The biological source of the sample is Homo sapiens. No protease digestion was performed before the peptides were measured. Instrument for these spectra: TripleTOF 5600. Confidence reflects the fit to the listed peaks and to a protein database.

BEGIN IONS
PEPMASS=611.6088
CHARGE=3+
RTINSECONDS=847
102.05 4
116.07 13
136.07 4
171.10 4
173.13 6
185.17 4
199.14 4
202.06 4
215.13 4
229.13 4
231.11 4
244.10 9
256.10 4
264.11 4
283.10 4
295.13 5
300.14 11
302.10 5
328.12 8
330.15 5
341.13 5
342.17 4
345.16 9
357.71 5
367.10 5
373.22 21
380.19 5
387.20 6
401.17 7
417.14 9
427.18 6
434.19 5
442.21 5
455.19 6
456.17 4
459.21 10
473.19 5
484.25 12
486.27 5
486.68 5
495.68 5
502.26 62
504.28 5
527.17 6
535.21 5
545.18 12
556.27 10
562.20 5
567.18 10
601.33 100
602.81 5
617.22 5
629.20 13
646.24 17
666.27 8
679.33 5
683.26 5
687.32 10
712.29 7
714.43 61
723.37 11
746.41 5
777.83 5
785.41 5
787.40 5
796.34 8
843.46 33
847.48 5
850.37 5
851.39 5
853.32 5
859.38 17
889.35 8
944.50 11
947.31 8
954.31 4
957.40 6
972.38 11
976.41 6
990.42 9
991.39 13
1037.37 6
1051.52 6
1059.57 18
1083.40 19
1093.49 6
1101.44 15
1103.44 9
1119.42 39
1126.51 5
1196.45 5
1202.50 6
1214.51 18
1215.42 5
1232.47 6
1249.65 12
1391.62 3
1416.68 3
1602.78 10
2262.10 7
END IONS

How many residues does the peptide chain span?
Peptide length = 16 residues.

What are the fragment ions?
116.07: y1 +P | 373.22: y3 +TR | 502.26: y4 +E | 601.33: y5 +V | 714.43: y6 +L | 357.71: y6(2+) | 843.46: y7 +E | 944.50: y8 +T | 1059.57: y9 +D | 1416.68: y12 +QTQ | 302.10: b3 +DGE | 417.14: b4 +D | 545.18: b5 +Q | 646.24: b6 +T | 889.35: b8 +QD | 1119.42: b10 +TE | 1232.47: b11 +L | 859.38: b15(2+) | 484.25: y4-18 | 527.17: b5-18 | 629.20: b6-17 | 972.38: b9-18 | 1214.51: b11-18 | 1215.42: b11-17 | 850.37: b15-18(2+) | 244.10: internal DQ | 387.20: internal ETR | 459.21: internal DTEL | 486.27: internal VETR | 102.05: immonium E

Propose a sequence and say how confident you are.
DGEDQTQDTELVETRP
Match confidence: high

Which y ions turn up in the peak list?
y1, y3, y4, y5, y6, y7, y8, y9 and y12.

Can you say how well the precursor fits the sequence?
Calculated m/z 611.6097 implies an error of -1.4 ppm.

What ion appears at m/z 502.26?
What appears at m/z 502.26 is y4, namely the last 4 residues (ETRP), charge 1+.

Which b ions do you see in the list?
b3, b4, b5, b6, b8, b10, b11 and b15.